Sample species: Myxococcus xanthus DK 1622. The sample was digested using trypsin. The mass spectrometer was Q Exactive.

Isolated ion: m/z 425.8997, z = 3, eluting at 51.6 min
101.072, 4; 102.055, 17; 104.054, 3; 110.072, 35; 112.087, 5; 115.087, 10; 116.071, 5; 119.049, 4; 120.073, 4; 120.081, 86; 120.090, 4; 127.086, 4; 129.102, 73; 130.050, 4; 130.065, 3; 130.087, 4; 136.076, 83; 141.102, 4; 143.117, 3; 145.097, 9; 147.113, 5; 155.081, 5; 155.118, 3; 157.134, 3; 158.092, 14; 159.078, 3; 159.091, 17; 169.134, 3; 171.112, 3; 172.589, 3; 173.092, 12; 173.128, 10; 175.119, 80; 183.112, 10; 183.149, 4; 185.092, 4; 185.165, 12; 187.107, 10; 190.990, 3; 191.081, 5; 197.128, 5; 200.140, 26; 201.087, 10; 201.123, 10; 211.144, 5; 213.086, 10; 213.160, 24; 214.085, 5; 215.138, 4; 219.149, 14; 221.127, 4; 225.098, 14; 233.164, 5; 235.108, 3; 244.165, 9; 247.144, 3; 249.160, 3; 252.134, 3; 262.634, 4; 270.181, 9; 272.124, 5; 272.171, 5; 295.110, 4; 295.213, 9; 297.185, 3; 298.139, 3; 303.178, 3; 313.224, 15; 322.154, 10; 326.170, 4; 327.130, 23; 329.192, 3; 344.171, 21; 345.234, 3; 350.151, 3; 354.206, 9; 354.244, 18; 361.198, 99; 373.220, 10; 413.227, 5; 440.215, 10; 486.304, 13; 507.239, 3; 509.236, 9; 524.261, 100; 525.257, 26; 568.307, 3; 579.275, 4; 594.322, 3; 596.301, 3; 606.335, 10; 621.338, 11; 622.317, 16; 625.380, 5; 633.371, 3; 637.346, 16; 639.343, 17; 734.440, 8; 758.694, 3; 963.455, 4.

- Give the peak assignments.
  imm R-NH3 (112.087), imm Y (136.076), y1-NH3 (158.092), imm W (159.091), y2-NH3^2+ (172.589), y1 (175.119), b2-NH3 (183.112), LP-CO internal (183.149), PD-CO internal (185.092), b4-NH3^2+ (197.128), b2 (200.140), LP internal (211.144), PD internal (213.086), y3^2+ (262.634), b3-H2O (295.213), b3 (313.224), YW-CO internal (322.154), LPD internal (326.170), PDN internal (327.130), y2-NH3 (344.171), YW internal (350.151), y2 (361.198), LPDN internal (440.215), y3-NH3 (507.239), y3 (524.261), b6-H2O (621.338), b6-NH3 (622.317), y4 (637.346), b6 (639.343)

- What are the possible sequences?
  AKLPDNLYWR (confident, 99%)

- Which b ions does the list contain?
  b2, b3 and b6.

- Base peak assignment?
  Ion: y3. m/z: 524.261. Corresponds to the last 3 residues (YWR), charge 1+.

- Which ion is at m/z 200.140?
  For m/z 200.140, the assignment is b2: the first 2 residues (AK), charge 1+.

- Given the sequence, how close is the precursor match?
  Against the calculated m/z of 425.8997, the error is +0.1 ppm.